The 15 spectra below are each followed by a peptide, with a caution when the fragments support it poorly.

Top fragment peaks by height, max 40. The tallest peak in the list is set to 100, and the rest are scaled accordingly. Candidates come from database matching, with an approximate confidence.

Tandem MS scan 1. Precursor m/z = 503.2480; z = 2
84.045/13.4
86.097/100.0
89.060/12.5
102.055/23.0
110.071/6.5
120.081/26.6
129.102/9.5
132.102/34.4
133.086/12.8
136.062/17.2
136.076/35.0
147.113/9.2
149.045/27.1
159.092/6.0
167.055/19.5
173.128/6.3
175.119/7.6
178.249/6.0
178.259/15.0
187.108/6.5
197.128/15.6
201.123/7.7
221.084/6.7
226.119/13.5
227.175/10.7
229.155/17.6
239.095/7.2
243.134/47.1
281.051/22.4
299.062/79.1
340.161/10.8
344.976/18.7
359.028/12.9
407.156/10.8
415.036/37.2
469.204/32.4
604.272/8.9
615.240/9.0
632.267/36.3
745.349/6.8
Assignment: PQNEYIEL
Est. probability: 0.99
Competing matches: none found
Interpreted peaks: 132.102 -> y1; 226.119 -> b2; 340.161 -> b3; 469.204 -> b4; 632.267 -> b5; 745.349 -> b6; 243.134 -> y2-18; 615.240 -> b5-17; 604.272 -> a5; 407.156 -> int NEY; 84.045 -> immonium E-18; 86.097 -> immonium L/I; 102.055 -> immonium E; 136.076 -> immonium Y

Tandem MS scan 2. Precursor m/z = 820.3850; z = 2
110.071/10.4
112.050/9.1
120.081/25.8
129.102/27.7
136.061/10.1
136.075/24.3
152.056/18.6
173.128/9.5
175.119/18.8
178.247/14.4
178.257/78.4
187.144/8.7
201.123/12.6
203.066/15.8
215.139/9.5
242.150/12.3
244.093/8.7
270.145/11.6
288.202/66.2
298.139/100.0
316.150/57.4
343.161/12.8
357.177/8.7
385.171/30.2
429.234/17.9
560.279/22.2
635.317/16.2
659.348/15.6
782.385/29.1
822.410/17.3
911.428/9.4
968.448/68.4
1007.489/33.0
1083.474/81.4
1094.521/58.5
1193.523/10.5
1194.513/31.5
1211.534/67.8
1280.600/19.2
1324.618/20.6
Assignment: none found

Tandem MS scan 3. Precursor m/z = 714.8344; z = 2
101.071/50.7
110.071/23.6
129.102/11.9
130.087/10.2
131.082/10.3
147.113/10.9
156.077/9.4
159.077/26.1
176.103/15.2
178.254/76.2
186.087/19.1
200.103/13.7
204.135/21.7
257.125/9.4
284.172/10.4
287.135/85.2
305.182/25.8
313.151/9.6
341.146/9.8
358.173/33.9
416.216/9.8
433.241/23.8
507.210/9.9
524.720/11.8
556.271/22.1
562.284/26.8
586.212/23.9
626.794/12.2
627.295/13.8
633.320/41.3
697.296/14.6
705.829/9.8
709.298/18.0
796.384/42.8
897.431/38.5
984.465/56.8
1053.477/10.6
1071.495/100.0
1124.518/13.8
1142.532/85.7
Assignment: TGQASSTYAEQTGK
Est. probability: 0.99
Competing matches: none found
Interpreted peaks: 147.113 -> y1; 204.135 -> y2; 305.182 -> y3; 433.241 -> y4; 562.284 -> y5; 633.320 -> y6; 796.384 -> y7; 897.431 -> y8; 984.465 -> y9; 1071.495 -> y10; 1142.532 -> y11; 159.077 -> b2; 287.135 -> b3; 358.173 -> b4; 129.102 -> y1-18; 130.087 -> y1-17; 416.216 -> y4-17; 1053.477 -> y10-18; 1124.518 -> y11-18; 626.794 -> y12-18(2+); 341.146 -> b4-17; 131.082 -> a2; 705.829 -> prec-18(2+); 186.087 -> int GQ; 200.103 -> int QA; 257.125 -> int GQA; 101.071 -> immonium Q; 627.295 -> y12-18(2+) 13C

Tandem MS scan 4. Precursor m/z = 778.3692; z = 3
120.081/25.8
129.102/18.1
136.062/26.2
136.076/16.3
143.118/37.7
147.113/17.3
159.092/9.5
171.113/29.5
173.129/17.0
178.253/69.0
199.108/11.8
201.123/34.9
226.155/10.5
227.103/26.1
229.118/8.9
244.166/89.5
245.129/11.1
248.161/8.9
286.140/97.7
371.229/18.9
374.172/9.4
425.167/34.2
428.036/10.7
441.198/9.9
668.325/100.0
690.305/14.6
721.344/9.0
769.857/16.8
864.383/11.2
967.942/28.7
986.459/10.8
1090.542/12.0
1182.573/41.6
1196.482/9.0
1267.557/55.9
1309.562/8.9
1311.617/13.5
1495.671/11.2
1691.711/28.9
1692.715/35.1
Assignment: GLDIPEVDWIVQYDPPDDPK, carrying a sodium ion in place of a proton (+21.982 Da) at an undetermined site
Est. probability: 0.40
Competing matches: none found
Interpreted peaks: 147.113 -> y1; 244.166 -> y2; 668.325 -> y6; 967.942 -> y16(2+); 171.113 -> b2; 286.140 -> b3; 129.102 -> y1-18; 226.155 -> y2-18; 143.118 -> a2; 199.108 -> int PE-28; 201.123 -> int LD-28; 227.103 -> int PE; 229.118 -> int LD; 425.167 -> int DPPD; 136.076 -> immonium Y; 159.092 -> immonium W

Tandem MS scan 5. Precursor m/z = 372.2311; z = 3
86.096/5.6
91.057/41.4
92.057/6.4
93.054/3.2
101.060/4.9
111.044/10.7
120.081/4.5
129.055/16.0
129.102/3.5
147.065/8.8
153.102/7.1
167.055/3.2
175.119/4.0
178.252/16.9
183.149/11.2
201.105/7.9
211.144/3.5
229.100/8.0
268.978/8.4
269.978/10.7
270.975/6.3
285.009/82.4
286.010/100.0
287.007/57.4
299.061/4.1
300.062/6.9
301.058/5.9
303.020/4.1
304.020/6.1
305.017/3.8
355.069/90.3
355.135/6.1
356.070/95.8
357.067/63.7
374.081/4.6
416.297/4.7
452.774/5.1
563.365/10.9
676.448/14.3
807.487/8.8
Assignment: PLPMIFKLR
Est. probability: 0.90
Competing matches: none found
Interpreted peaks: 175.119 -> y1; 416.297 -> y3; 563.365 -> y4; 676.448 -> y5; 807.487 -> y6; 452.774 -> y7(2+); 211.144 -> b2; 183.149 -> a2; 86.096 -> immonium L/I; 120.081 -> immonium F

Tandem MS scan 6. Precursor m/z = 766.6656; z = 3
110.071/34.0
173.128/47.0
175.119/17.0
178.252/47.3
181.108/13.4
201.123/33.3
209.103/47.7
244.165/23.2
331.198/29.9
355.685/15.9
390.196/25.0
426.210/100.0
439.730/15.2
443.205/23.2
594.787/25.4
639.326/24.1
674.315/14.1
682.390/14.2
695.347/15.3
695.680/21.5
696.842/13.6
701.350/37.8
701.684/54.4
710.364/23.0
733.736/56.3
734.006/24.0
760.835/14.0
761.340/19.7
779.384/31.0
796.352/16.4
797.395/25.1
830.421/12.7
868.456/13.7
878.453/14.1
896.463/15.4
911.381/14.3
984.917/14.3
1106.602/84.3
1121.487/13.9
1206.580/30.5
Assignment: SLEFDDAGGEGVTSHVDDEYR
Est. probability: 0.90
Competing matches: none found
Interpreted peaks: 175.119 -> y1; 796.352 -> y6; 1121.487 -> y9; 760.835 -> y14(2+); 911.381 -> y17(2+); 984.917 -> y18(2+); 201.123 -> b2; 173.128 -> a2; 110.071 -> immonium H; 761.340 -> y14(2+) 13C

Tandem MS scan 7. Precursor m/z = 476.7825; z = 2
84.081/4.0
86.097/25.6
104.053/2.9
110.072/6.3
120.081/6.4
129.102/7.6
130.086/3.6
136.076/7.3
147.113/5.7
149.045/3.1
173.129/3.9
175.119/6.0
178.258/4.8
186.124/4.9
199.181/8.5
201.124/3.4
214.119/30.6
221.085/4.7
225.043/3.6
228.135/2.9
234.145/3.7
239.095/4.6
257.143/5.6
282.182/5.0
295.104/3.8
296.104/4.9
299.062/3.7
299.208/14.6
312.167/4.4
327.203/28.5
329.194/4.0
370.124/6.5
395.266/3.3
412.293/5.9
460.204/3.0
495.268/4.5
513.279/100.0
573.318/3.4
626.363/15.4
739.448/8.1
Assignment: GGVLIPSPGR
Est. probability: 0.99
Competing matches: none found
Interpreted peaks: 175.119 -> y1; 329.194 -> y3; 513.279 -> y5; 257.143 -> y5(2+); 626.363 -> y6; 739.448 -> y7; 214.119 -> b3; 327.203 -> b4; 312.167 -> y3-17; 495.268 -> y5-18; 186.124 -> a3; 299.208 -> a4; 86.097 -> immonium L/I

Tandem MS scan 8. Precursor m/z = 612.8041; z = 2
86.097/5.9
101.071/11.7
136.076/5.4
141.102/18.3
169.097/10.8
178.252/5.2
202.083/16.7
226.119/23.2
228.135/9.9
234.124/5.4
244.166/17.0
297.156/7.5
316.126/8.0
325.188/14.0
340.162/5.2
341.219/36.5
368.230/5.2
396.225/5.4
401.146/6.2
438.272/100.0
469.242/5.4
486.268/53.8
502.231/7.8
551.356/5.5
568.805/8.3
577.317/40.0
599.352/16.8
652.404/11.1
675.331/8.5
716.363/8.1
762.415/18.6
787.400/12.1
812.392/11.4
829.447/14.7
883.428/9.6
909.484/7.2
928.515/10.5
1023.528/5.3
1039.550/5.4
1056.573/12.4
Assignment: SNNFYLPNQK
Est. probability: 0.99
Competing matches: none found
Interpreted peaks: 486.268 -> y4; 599.352 -> y5; 762.415 -> y6; 909.484 -> y7; 1023.528 -> y8; 202.083 -> b2; 316.126 -> b3; 469.242 -> y4-17; 325.188 -> int LPN; 340.162 -> int PNQ; 86.097 -> immonium L/I; 101.071 -> immonium Q; 136.076 -> immonium Y

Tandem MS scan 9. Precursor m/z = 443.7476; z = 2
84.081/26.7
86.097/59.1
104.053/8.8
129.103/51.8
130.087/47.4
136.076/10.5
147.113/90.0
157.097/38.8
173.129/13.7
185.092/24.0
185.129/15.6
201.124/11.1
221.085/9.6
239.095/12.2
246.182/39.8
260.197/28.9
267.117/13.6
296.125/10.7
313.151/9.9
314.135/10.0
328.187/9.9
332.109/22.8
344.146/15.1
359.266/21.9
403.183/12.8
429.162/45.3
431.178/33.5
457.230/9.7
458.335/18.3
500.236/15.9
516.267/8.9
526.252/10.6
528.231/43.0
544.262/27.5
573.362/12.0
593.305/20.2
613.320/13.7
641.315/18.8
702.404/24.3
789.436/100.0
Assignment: PSEDVLVK
Est. probability: 0.99
Competing matches: none found
Interpreted peaks: 147.113 -> y1; 246.182 -> y2; 359.266 -> y3; 458.335 -> y4; 573.362 -> y5; 702.404 -> y6; 789.436 -> y7; 185.092 -> b2; 314.135 -> b3; 429.162 -> b4; 528.231 -> b5; 641.315 -> b6; 129.103 -> y1-18; 130.087 -> y1-17; 296.125 -> b3-18; 157.097 -> a2; 500.236 -> a5; 613.320 -> a6; 328.187 -> int DVL; 332.109 -> int SED; 344.146 -> int EDV; 431.178 -> int SEDV; 457.230 -> int EDVL; 84.081 -> immonium K-17; 86.097 -> immonium L/I

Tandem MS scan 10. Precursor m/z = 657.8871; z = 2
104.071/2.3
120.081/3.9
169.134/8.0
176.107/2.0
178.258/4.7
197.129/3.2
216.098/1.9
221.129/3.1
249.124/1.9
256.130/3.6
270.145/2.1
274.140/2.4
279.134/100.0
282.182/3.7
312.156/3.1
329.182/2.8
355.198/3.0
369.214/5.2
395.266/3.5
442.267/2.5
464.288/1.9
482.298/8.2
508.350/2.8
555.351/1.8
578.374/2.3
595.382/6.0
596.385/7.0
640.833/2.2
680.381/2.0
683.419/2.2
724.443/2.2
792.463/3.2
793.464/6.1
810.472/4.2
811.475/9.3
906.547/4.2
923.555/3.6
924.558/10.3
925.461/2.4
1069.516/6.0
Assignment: SPALLLSQLLPY
Est. probability: 0.99
Competing matches: none found
Interpreted peaks: 279.134 -> y2; 256.130 -> b3; 369.214 -> b4; 482.298 -> b5; 595.382 -> b6; 810.472 -> b8; 923.555 -> b9; 464.288 -> b5-18; 792.463 -> b8-18; 216.098 -> int SQ; 282.182 -> int PAL; 329.182 -> int LSQ; 395.266 -> int PALL; 442.267 -> int LLSQ; 508.350 -> int PALLL

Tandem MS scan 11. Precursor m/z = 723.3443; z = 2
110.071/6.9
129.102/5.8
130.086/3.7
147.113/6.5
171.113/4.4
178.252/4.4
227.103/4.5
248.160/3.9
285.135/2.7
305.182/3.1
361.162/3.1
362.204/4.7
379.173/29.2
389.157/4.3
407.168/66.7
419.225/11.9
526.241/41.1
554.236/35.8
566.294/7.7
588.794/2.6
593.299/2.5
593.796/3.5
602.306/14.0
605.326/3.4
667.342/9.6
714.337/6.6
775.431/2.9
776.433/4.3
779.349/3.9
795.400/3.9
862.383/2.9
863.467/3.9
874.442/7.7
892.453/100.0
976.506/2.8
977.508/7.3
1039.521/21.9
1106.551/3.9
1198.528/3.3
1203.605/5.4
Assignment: MNFKQELNGNTK plus a sodium ion in place of a proton (+21.982 Da), site not determined
Est. probability: 0.40
Competing matches: none found
Interpreted peaks: 147.113 -> y1; 248.160 -> y2; 362.204 -> y3; 419.225 -> y4; 1198.528 -> b10; 129.102 -> y1-18; 130.086 -> y1-17; 714.337 -> prec-18(2+)

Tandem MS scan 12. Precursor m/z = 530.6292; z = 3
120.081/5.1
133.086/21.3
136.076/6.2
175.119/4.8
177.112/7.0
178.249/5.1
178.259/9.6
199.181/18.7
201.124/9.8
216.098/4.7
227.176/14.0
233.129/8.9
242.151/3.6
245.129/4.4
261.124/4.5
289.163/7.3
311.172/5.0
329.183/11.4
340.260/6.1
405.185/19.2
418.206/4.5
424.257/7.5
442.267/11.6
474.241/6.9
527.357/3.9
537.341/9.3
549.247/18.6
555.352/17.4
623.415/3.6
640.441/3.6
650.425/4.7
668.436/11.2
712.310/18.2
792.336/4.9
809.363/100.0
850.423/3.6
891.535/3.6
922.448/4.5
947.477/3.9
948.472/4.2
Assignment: LLLSQLLPYMENR
Est. probability: 0.99
Competing matches: none found
Interpreted peaks: 175.119 -> y1; 289.163 -> y2; 418.206 -> y3; 549.247 -> y4; 712.310 -> y5; 809.363 -> y6; 405.185 -> y6(2+); 922.448 -> y7; 227.176 -> b2; 340.260 -> b3; 555.352 -> b5; 668.436 -> b6; 792.336 -> y6-17; 537.341 -> b5-18; 650.425 -> b6-18; 199.181 -> a2; 527.357 -> a5; 640.441 -> a6; 201.124 -> int LS; 216.098 -> int SQ; 233.129 -> int PY-28; 242.151 -> int QL; 261.124 -> int PY; 311.172 -> int LSQ-18; 329.183 -> int LSQ; 442.267 -> int LLSQ; 136.076 -> immonium Y

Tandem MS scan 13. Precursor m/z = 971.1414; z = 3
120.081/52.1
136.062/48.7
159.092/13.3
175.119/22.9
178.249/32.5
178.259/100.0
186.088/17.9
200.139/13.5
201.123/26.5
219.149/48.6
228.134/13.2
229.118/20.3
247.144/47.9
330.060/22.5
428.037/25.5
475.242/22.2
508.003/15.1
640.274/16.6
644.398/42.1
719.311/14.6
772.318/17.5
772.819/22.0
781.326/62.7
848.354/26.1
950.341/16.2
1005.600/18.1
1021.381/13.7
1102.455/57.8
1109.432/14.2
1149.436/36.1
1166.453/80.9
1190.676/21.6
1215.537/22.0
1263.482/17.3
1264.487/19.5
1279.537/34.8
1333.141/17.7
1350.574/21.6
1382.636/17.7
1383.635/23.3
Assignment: FVVEDYDATSPNDFVGQFTLPLSSLK plus a sodium ion in place of a proton (+21.982 Da), site not determined
Est. probability: 0.40
Competing matches: none found
Interpreted peaks: 644.398 -> y6; 1005.600 -> y9; 1190.676 -> y11; 1333.141 -> y24(2+); 247.144 -> b2; 219.149 -> a2; 120.081 -> immonium F

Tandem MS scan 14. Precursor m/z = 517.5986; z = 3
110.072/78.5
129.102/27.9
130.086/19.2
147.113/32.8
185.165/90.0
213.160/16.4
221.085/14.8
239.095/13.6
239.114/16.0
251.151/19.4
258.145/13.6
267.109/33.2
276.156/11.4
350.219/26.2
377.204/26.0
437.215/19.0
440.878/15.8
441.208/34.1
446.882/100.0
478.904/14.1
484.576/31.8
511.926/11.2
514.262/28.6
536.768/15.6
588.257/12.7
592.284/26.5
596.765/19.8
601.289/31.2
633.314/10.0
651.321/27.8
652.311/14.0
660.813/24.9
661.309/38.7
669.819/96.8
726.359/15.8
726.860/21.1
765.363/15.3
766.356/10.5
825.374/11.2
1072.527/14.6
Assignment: VLHEGLHNHHTEK
Est. probability: 0.99
Competing matches: none found
Interpreted peaks: 147.113 -> y1; 276.156 -> y2; 377.204 -> y3; 514.262 -> y4; 651.321 -> y5; 765.363 -> y6; 1072.527 -> y9; 536.768 -> y9(2+); 601.289 -> y10(2+); 669.819 -> y11(2+); 446.882 -> y11(3+); 726.359 -> y12(2+); 484.576 -> y12(3+); 213.160 -> b2; 350.219 -> b3; 129.102 -> y1-18; 130.086 -> y1-17; 258.145 -> y2-18; 633.314 -> y5-18; 592.284 -> y10-18(2+); 660.813 -> y11-18(2+); 661.309 -> y11-17(2+); 185.165 -> a2; 511.926 -> prec-17(3+); 239.114 -> int HT; 251.151 -> int LH; 267.109 -> int HE; 437.215 -> int LHEG; 110.072 -> immonium H; 726.860 -> y12(2+) 13C

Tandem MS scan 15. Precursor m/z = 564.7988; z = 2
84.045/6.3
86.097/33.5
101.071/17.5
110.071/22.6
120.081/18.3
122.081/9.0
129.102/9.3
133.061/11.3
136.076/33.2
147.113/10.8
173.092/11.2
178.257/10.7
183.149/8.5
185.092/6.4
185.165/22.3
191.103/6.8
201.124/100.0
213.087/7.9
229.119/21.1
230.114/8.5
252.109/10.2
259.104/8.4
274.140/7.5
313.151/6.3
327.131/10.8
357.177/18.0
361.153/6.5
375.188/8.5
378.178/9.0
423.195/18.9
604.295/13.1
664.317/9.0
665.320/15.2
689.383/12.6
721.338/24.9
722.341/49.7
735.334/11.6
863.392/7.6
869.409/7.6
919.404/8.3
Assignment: PDNILVNESK
Est. probability: 0.65
Competing matches: none found
Interpreted peaks: 147.113 -> y1; 689.383 -> y6; 213.087 -> b2; 327.131 -> b3; 129.102 -> y1-18; 423.195 -> b4-17; 185.092 -> a2; 84.045 -> immonium E-18; 86.097 -> immonium L/I

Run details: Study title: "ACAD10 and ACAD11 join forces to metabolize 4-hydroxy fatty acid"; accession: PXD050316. The sample was sourced from Homo sapiens. Sample conditions: material: cell lysate affinity pull-down; extract: anti-HA pull-down. Peptides were produced with trypsin as the protease. MS instrument: Orbitrap Fusion Lumos | fragmentation: HCD.